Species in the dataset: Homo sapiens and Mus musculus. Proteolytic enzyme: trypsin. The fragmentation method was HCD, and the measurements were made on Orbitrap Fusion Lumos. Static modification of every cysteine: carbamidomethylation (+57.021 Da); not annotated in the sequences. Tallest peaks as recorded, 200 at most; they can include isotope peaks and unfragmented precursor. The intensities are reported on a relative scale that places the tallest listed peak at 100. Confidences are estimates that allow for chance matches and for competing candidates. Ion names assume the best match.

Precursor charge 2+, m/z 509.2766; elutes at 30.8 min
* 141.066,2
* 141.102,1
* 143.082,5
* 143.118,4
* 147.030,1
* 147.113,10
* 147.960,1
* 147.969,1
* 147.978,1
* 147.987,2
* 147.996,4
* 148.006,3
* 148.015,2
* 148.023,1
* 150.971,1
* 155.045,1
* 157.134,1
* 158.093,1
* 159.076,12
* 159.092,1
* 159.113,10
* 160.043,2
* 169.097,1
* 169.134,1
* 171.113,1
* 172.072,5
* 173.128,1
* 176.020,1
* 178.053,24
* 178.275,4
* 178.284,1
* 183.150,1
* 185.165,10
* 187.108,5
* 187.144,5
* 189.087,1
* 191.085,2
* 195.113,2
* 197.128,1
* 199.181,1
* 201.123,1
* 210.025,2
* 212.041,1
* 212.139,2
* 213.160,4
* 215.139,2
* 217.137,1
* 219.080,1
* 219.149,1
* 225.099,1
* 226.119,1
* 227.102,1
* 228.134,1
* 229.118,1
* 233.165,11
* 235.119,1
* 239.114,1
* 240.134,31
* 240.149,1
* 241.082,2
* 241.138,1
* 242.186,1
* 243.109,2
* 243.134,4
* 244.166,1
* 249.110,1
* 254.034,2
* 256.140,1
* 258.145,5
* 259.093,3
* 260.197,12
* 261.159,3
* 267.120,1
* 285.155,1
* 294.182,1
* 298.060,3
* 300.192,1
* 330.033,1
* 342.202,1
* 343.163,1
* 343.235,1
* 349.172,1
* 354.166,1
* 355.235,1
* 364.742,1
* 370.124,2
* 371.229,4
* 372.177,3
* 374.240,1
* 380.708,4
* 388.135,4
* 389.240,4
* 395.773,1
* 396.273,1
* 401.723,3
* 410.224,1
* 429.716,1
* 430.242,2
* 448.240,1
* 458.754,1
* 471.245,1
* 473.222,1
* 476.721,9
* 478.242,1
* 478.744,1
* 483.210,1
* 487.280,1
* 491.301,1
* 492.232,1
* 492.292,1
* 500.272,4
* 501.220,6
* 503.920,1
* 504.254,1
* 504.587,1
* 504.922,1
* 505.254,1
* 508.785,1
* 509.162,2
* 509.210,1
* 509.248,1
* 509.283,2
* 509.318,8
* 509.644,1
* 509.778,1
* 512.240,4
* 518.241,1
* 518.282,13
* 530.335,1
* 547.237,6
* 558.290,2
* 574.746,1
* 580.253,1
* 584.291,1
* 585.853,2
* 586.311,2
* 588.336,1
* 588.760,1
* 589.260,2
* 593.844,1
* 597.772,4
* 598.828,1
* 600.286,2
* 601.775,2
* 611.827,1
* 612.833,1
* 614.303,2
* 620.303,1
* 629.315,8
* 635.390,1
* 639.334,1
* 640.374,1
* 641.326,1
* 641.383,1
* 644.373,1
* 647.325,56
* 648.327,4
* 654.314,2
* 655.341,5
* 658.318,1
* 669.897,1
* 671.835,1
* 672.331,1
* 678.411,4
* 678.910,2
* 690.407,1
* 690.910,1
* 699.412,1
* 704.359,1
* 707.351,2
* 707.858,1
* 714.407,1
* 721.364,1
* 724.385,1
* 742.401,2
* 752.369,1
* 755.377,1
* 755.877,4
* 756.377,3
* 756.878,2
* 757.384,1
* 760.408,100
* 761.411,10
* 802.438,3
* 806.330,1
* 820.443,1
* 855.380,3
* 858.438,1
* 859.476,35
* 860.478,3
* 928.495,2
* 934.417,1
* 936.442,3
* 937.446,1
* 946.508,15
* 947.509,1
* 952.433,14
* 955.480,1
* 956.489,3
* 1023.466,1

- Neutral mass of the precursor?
  1016.539 Da, where the mass equals 2 times (m/z − 1.00728).

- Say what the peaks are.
  141.066 b2-H2O
147.113 y1
159.076 b2
159.113 internal-SV-CO
169.097 internal-SV-H2O
185.165 internal-VL-CO
187.108 internal-SV
213.160 internal-VL
215.139 internal-LE-CO
240.134 b3-H2O
241.082 internal-EE-H2O
241.138 b3-H2O 13C
242.186 y2-H2O
243.134 internal-LE
258.145 b3
259.093 internal-EE
260.197 y2
300.192 internal-SVL
342.202 internal-VLE
343.235 a4
354.166 internal-LEE-H2O
370.124 internal-EEE-H2O
371.229 b4
372.177 internal-LEE
380.708 y6^2
388.135 internal-EEE
389.240 y3
430.242 y7^2
471.245 internal-VLEE
500.272 b5
501.220 internal-LEEE
518.282 y4
629.315 b6
647.325 y5
648.327 y5 13C
742.401 y6-H2O
760.408 y6
761.411 y6 13C
859.476 y7
860.478 y7 13C
928.495 y8-H2O
946.508 y8
947.509 y8 13C

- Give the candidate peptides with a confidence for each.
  {"ASVLEEELK": "99%"}

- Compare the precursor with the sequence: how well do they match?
  We calculate m/z 509.2768, so the error is -0.3 ppm.

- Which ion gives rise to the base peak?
  The peak at m/z 760.408 is the ion y6, which here means the last 6 residues (LEEELK), charge 1+.

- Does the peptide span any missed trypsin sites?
  None present.